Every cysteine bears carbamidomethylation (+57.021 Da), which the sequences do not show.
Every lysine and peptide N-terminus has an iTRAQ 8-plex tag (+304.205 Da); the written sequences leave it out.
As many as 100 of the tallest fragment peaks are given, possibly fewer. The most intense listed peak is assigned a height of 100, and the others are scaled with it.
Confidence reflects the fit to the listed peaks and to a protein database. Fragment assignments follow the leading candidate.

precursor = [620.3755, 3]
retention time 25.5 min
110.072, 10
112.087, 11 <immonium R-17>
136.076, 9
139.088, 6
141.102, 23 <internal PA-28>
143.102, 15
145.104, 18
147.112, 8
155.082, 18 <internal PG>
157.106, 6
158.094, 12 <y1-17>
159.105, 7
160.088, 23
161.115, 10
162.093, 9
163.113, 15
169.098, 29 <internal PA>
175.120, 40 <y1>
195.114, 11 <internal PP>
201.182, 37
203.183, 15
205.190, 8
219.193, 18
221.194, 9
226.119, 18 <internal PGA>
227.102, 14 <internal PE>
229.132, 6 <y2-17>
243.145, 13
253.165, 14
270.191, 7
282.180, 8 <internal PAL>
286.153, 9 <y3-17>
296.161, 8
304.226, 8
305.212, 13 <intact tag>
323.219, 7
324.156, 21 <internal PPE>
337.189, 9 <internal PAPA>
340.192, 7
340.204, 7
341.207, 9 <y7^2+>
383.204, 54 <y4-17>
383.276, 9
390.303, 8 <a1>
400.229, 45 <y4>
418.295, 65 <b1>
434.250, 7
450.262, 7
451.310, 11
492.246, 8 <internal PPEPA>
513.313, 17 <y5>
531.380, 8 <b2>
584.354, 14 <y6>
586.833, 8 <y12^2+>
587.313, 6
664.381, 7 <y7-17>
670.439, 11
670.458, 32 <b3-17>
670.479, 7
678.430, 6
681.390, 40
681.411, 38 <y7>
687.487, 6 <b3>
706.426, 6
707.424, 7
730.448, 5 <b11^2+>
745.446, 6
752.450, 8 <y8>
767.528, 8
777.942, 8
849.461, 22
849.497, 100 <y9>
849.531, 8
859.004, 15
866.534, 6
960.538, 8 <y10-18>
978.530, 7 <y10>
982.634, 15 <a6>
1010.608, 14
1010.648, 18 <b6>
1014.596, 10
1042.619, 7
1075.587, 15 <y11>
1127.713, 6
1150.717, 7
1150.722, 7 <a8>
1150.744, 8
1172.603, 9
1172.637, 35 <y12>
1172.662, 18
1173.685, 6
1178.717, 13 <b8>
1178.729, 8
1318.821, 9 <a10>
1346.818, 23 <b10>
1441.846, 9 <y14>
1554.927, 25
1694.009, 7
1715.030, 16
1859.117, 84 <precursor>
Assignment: LLRPPEPAPALPGAR
Est. probability: 0.99
Molecular formula: C78[13C]7H143N24[15N]O21 | Monoisotopic mass: 1858.1096 Da | Mass error: -2.6 ppm | Explained intensity: 60% | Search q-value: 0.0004 | From protein: Threonylcarbamoyl-AMP synthase (Yrdc, Q3U5F4) | Protein positions: 33-47

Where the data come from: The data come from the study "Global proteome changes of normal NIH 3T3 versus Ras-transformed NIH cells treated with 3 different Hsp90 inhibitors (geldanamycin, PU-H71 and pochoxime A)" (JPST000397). The biological material was derived from Mus musculus. Sample conditions: material: cultured fibroblast cells; time: 24 h treatment; medium: DMEM with 10% fetal bovine serum; mixed in run: normal NIH-3T3 and Ras-transformed NIH-3T3 cells treated with vehicle (DMSO), geldanamycin, PU-H71 or pochoxime A. The peptides come from proteins digested with trypsin. Which instrument? TripleTOF 5600.